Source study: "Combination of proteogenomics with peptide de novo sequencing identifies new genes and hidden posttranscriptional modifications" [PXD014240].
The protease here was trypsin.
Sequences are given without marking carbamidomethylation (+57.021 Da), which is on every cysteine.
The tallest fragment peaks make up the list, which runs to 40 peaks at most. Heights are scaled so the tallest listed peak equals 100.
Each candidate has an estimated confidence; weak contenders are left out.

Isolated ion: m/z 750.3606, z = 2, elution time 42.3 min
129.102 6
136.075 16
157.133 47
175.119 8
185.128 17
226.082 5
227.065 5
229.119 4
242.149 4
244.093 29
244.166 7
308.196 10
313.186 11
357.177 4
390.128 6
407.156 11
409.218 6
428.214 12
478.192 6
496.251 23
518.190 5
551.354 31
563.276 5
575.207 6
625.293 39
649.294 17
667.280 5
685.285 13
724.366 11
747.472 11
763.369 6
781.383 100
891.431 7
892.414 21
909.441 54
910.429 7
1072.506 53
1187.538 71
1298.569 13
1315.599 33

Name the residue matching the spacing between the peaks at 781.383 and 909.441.
A gap of 128.058 fits glutamine (Q), residue mass 128.059.

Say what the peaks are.
175.12: y1
409.22: y3
496.25: y4
625.29: y5
724.37: y6
781.38: y7
909.44: y8
1072.51: y9
1187.54: y10
1315.60: y11
185.13: b2
313.19: b3
428.21: b4
763.37: y7-H2O
891.43: y8-H2O
892.41: y8-NH3
1298.57: y11-NH3
649.29: y11-H2O++
157.13: a2
229.12: internal-VE
242.15: internal-IQ
244.09: internal-QD
357.18: internal-IQD
407.16: internal-QDY
136.08: Imm-Y

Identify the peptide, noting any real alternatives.
1) AIQDYQGVESSFR [99%]

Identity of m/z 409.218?
m/z 409.218: y3, the last 3 residues (SFR), charge 1+.